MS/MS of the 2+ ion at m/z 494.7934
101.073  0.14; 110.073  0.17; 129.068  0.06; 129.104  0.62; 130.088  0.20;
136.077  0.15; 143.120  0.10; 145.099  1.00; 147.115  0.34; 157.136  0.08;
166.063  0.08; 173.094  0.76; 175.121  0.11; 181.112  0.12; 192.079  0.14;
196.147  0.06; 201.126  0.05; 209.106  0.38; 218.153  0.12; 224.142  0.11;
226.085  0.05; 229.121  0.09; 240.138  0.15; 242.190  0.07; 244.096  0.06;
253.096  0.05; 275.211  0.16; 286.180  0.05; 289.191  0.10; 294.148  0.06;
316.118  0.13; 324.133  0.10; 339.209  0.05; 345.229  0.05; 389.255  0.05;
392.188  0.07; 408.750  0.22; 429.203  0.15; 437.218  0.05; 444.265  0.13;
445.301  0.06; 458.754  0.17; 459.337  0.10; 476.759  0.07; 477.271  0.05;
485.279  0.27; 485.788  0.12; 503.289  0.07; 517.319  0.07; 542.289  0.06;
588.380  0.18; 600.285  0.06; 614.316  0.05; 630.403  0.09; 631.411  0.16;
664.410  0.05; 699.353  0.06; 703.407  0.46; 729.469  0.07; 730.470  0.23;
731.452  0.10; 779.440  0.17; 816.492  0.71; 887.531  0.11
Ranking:
#1 TALDEALKK	0.99
Mods: none; Elemental formula: C43H77N11O15; Calculated mass: 987.5601 Da; Error: +12.3 ppm; Intensity explained: 56%; Backbone bonds with an ion: 7 of 8; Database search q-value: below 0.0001; Measured neutral mass: 987.572 Da; Residues the ladder does not order: A6-L7
Peak assignments: 129.10 is y1-H2O, 130.09 is y1-NH3, 145.10 is a2, 147.12 is y1, 173.09 is b2, 201.13 is int(LD-CO), 229.12 is int(LD), 242.19 is int(LK), 275.21 is y2, 286.18 is b3, 316.12 is int(DEA), 408.75 is y7++, 429.20 is int(ALDE), 444.27 is y8++, 459.34 is y4, 485.79 is precursor-H2O++, 588.38 is y5, 703.41 is y6, 816.49 is y7, 887.53 is y8

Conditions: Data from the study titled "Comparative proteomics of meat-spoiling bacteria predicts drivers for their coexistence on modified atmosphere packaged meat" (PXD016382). Sample details: material: bacterial cells; medium: meat simulation medium; time: exponential growth phase. Enzyme used for proteolysis: trypsin. Recorded with HCD fragmentation (instrument: Q Exactive HF-X).